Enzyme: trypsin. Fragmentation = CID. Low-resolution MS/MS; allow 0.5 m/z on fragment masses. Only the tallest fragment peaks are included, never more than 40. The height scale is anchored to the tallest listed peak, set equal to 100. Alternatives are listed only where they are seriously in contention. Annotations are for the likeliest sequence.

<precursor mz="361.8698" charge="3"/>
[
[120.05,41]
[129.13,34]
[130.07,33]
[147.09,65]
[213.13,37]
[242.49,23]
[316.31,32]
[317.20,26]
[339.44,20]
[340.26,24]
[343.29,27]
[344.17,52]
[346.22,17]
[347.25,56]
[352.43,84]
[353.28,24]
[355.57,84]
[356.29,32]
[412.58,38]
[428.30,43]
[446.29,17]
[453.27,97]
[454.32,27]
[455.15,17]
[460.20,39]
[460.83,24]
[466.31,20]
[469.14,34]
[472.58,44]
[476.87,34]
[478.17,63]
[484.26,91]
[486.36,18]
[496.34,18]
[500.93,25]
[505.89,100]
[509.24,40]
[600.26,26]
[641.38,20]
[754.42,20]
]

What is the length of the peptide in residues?
Number of residues: 9.

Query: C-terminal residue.
Residue: lysine (K).

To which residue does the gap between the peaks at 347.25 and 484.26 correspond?
The distance between the peaks is 137.01, which fits the residue mass of histidine (H), 137.06.

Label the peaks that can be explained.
[(147.09, "y1"), (347.25, "y3"), (484.26, "y4"), (242.49, "y4 2+"), (355.57, "y6 2+"), (478.17, "y8 2+"), (600.26, "b5"), (469.14, "b8 2+"), (129.13, "y1-H2O"), (346.22, "a3"), (412.58, "b7 2+ or y7 2+")]

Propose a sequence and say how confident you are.
QMNLIHSLK (confident)

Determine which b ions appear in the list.
b5 and b8.

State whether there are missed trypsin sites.
No, none.

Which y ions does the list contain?
y1, y3, y4, y6 and y8.